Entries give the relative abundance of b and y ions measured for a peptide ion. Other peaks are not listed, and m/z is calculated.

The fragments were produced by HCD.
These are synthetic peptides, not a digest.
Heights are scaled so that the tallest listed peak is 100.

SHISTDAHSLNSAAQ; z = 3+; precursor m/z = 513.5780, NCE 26
147.076	100	y1
218.114	40	y2
225.098	40	b2
289.151	1	y3
338.182	24	b3
425.214	4	b4
468.712	7	b9++
507.236	2	y10++
525.254	7	b10++
526.262	1	b5
582.276	36	b11++
625.792	66	b12++
641.289	5	b6
661.310	57	b13++
696.829	52	b14++
712.326	4	b7
849.385	3	b8
936.417	2	b9
1049.501	1	b10
1163.544	1	b11

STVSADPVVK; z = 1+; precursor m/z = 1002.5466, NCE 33
147.113	2	y1
189.087	3	b2
246.181	22	y2
288.155	3	b3
345.250	3	y3
375.187	4	b4
442.302	100	y4
446.225	1	b5
557.329	9	y5
561.251	10	b6
628.366	3	y6
658.304	3	b7
715.398	5	y7
757.373	7	b8
814.467	3	y8
856.441	3	b9

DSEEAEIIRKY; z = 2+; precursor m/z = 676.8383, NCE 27
182.081	4	y1
203.066	18	b2
310.176	16	y2
332.109	25	b3
411.248	1	y6++
446.766	8	y7++
461.151	32	b4
466.277	39	y3
511.287	24	y8++
522.254	3	b9++
532.189	20	b5
575.809	44	y9++
579.361	48	y4
586.301	7	b10++
619.325	63	y10++
661.231	32	b6
692.445	58	y5
774.315	15	b7
821.488	79	y6
887.399	4	b8
892.525	100	y7
1021.568	51	y8
1043.500	19	b9
1150.610	14	y9
1171.595	5	b10

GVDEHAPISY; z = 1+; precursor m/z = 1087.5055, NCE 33
157.097	1	b2
269.113	3	y2
272.124	2	b3
382.197	1	y3
401.167	1	b4
479.250	14	y4
538.226	49	b5
550.287	6	y5
609.263	100	b6
687.346	5	y6
706.315	5	b7
816.389	2	y7
819.400	7	b8
906.432	2	b9

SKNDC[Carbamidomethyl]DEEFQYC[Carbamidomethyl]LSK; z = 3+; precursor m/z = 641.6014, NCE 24
147.113	7	y1
216.134	14	b2
234.145	24	y2
254.133	1	y4++
303.121	1	b5++
330.177	1	b3
335.665	7	y5++
347.229	12	y3
360.634	5	b6++
399.694	8	y6++
425.156	10	b7++
445.204	6	b4
473.229	32	y7++
489.677	20	b8++
507.260	31	y4
537.750	2	y8++
563.211	12	b9++
602.271	1	y9++
605.235	8	b5
627.241	11	b10++
659.785	1	y10++
670.323	100	y5
708.772	4	b11++
720.262	16	b6
739.800	1	y11++
788.788	2	b12++
798.381	62	y6
845.330	2	b13++
849.304	23	b7
854.335	1	y13++
888.846	1	b14++
945.450	43	y7
978.347	57	b8
1074.492	9	y8
1125.415	12	b9
1203.535	1	y9
1253.474	5	b10
1318.562	1	y10
1416.537	1	b11

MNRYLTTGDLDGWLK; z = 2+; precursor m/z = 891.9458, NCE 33
147.113	75	y1
260.197	98	y2
446.276	20	y3
503.298	73	y4
678.339	33	b5
1052.483	91	b9
1105.552	21	y10
1280.594	100	b11
1337.615	89	b12
1523.695	52	b13

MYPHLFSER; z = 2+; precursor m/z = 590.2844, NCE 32
175.119	6	y1
295.111	7	b2
304.162	1	y2
391.194	4	y3
392.164	1	b3
394.706	52	y6++
443.233	100	y7++
524.764	5	y8++
529.223	2	b4
538.262	23	y4
642.307	1	b5
651.346	45	y5
788.405	16	y6
885.458	49	y7
1048.521	2	y8

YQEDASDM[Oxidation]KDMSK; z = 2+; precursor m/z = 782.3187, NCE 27
147.113	13	y1
234.145	25	y2
292.129	100	b2
365.185	25	y3
421.172	12	b3
536.199	14	b4
636.758	46	y11++
700.787	41	y12++
755.343	30	y6
957.402	32	y8
1028.439	38	y9
1143.466	50	y10
1199.452	15	b10
1272.508	89	y11

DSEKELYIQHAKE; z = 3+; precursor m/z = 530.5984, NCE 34
148.060	100	y1
203.066	29	b2
242.629	37	y4++
276.155	65	y2
295.127	3	b5++
306.659	10	y5++
332.109	7	b3
347.193	47	y3
351.669	3	b6++
363.201	23	y6++
433.201	4	b7++
444.732	14	y7++
460.204	13	b4
484.251	73	y4
489.743	1	b8++
501.274	8	y8++
565.796	6	y9++
589.246	31	b5
612.310	30	y5
622.301	5	b10++
629.843	14	y10++
657.820	4	b11++
694.364	5	y11++
702.330	48	b6
721.867	6	b12++
725.394	24	y6
737.880	3	y12++
865.394	35	b7
888.457	10	y7
978.478	4	b8
1001.541	2	y8

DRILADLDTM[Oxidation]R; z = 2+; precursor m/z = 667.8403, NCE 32
175.119	34	y1
272.135	26	b2
322.154	1	y2
385.219	6	b3
399.229	1	b7++
423.202	63	y3
456.743	1	b8++
498.303	6	b4
507.267	2	b9++
538.229	3	y4
569.341	22	b5
610.327	91	y10++
651.313	41	y5
684.367	100	b6
766.340	7	y6
797.452	18	b7
837.377	10	y7
912.479	82	b8
950.461	8	y8
1013.526	7	b9
1063.545	7	y9
1160.562	3	b10

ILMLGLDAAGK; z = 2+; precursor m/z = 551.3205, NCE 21
147.113	1	y1
204.134	4	y2
227.175	64	b2
346.208	2	y4
358.216	28	b3
438.236	20	y9++
461.235	4	y5
471.300	12	b4
494.778	6	y10++
528.321	3	b5
574.320	6	y6
631.341	56	y7
641.405	2	b6
744.425	37	y8
875.466	100	y9
955.528	1	b10
988.550	9	y10

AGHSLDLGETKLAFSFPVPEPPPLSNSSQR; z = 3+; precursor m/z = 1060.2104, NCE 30
175.119	3	y1
266.125	7	b3
353.157	6	b4
444.730	6	y8++
466.241	5	b5
477.242	2	y4
493.257	18	y9++
541.783	100	y10++
555.283	2	b11++
581.268	9	b6
591.284	2	y5
647.344	3	b13++
654.831	14	y12++
678.317	2	y6
694.352	9	b7
720.878	3	b14++
751.373	3	b8
752.891	3	y14++
764.394	3	b15++
826.426	3	y15++
837.928	9	b16++
880.416	7	b9
886.454	6	b17++
888.453	8	y8
935.989	12	b18++
981.464	6	b10
984.515	2	b19++
985.506	11	y9
1082.559	51	y10
1109.559	3	b11
1211.601	4	y11
1293.680	4	b13
1294.673	2	b25++
1308.654	65	y12
1407.723	3	y13
1413.737	2	y26++
1504.775	18	y14
1527.780	3	b15
1674.849	6	b16
1870.970	3	b18

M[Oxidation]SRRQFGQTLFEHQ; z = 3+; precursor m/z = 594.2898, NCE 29
147.076	38	y1
274.142	1	b4++
284.135	23	y2
337.169	1	y5++
338.171	1	b5++
413.178	3	y3
440.216	2	b7++
504.246	1	b8++
547.277	1	b4
554.769	5	b9++
560.246	4	y4
611.311	11	b10++
673.330	2	y5
684.846	17	b11++
695.847	1	y11++
749.367	100	b12++
774.378	3	y6
817.896	35	b13++
959.458	1	y8

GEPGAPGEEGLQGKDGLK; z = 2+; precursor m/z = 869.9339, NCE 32
147.113	13	y1
187.071	9	b2
260.197	3	y2
284.124	14	b3
317.218	18	y3
341.146	5	b4
412.183	31	b5
432.245	11	y4
509.235	5	b6
615.820	5	y12++
617.362	22	y6
664.346	100	y13++
699.865	10	y14++
728.376	9	y15++
745.420	8	y7
776.902	83	y16++
858.504	3	y8
915.526	23	y9
994.448	4	b11
1044.568	15	y10
1173.611	4	y11
1230.632	12	y12
1327.685	80	y13
1455.744	6	y15